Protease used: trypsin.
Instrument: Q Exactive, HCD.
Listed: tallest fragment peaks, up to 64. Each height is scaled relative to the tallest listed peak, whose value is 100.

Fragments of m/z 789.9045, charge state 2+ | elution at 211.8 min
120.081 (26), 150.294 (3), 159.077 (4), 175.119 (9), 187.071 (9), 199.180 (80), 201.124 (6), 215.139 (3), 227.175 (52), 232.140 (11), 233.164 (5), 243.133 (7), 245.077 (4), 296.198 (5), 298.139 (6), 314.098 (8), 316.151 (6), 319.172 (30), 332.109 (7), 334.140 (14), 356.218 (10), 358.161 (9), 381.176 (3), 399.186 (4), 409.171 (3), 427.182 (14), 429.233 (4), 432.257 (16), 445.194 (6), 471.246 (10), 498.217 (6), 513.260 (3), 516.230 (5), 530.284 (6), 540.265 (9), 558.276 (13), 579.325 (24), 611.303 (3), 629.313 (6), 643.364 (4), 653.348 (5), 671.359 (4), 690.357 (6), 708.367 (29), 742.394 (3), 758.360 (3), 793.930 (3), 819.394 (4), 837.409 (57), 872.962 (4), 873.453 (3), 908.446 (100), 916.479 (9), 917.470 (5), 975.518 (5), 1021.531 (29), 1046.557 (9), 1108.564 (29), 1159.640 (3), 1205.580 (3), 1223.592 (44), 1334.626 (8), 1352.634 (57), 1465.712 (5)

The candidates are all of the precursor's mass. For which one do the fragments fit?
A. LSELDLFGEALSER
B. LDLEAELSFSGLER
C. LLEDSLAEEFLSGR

Candidate C. b and y ions that find a matching peak: 7 for A, 5 for B and 19 for C.

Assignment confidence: very high
Peak annotations:
y8	908.446
a2	199.180
y7	837.409
y12	1352.634
b2	227.175
y11	1223.592
y3	319.172
y6	708.367
y9	1021.531
y10	1108.564
imm F	120.081
y5	579.325
y4	432.257
b5	558.276
y2	232.140
b4	471.246
b3	356.218
y1	175.119
b5-H2O	540.265
LED internal	358.161
EDS-H2O internal	314.098
y12-H2O	1334.626
LE internal	243.133
EDS internal	332.109
a5	530.284
SL internal	201.124
LEDS internal	445.194
DSL internal	316.151
y6-H2O	690.357
DSL-H2O internal	298.139
b6-H2O	653.348
y13	1465.712
y7-H2O	819.394
a6	643.364
b6	671.359
ED internal	245.077
LE-CO internal	215.139
b7	742.394
y11-H2O	1205.580